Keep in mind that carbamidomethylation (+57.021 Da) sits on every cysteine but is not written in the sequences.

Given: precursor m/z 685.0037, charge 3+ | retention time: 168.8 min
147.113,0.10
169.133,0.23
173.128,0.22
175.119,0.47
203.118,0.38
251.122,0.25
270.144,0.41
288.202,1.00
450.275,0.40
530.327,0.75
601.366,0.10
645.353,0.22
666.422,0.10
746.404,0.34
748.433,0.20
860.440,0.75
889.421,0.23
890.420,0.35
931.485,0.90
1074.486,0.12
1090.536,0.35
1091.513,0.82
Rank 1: SSIEGVEFICANTDAQALK
Posterior probability: 90%
Modifications: only the fixed ones
Chemical formula: C87H141N23O32S
Theoretical neutral mass: 2051.9834 Da
Species: Pseudomonas putida
Precursor neutral mass: 2051.989 Da
Peaks accounted for:
931.485 → y9+
1091.513 → y10+
530.327 → y5+
860.440 → y8+
270.144 → b3-H2O+
746.404 → y7+
645.353 → y6+
1074.486 → y10-NH3+
147.113 → y1+

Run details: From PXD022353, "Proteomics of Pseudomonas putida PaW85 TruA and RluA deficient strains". Species of origin: Pseudomonas putida KT2440. Sample conditions: strain: PaW85 (KT2440 isogenic); material: whole cells; genotype: wild type; medium: M9 glucose + casamino acids; time: mid-log phase. For digestion, trypsin was used. The spectra were recorded on LTQ Orbitrap XL.